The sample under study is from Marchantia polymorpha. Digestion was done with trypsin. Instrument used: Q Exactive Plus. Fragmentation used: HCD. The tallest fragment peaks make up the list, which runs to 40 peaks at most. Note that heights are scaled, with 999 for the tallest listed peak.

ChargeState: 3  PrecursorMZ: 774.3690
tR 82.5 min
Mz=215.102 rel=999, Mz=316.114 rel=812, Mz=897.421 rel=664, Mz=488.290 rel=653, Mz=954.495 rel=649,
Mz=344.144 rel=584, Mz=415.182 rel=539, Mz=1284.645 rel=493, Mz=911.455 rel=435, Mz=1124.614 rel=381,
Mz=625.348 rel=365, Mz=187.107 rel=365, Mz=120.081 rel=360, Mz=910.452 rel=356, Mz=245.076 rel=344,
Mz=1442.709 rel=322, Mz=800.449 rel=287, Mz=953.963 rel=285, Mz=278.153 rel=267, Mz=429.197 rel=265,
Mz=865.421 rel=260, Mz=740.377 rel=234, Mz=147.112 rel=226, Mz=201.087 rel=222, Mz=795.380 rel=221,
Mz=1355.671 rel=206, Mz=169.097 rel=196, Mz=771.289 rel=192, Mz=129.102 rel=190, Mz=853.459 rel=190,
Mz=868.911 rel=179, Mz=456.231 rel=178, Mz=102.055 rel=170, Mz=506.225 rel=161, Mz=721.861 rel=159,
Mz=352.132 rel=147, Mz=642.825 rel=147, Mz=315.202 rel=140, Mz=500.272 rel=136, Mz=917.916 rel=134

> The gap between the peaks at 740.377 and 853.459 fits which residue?
Peak-to-peak difference 113.082; matches leucine or isoleucine (L/I), residue mass 113.084.

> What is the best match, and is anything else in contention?
VDEALGFM[Oxidation]SAC[Carbamidomethyl]GLTLDHPIMK
P(correct): 0.99

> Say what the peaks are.
102.055 E immonium; 120.081 F immonium; 129.102 y1-H2O+; 147.112 y1+; 187.107 a2+; 201.087 internal-EA; 215.102 b2+; 245.076 internal-DE; 278.153 y2+; 316.114 internal-DEA; 344.144 b3+; 352.132 internal-GFM[Oxidation]; 415.182 b4+; 429.197 internal-DEAL; 488.290 y4+; 625.348 y5+; 642.825 y11++; 721.861 y13++; 740.377 y6+; 795.380 y14++; 853.459 y7+; 865.421 y16-CH4SO++; 868.911 y15++; 897.421 y16++; 953.963 y17++; 1124.614 y10+; 1284.645 y11+; 1355.671 y12+; 1442.709 y13+

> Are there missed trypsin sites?
No, none.

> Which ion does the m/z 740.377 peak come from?
m/z 740.377 corresponds to y6+, i.e. the last 6 residues (DHPIMK), charge 1+.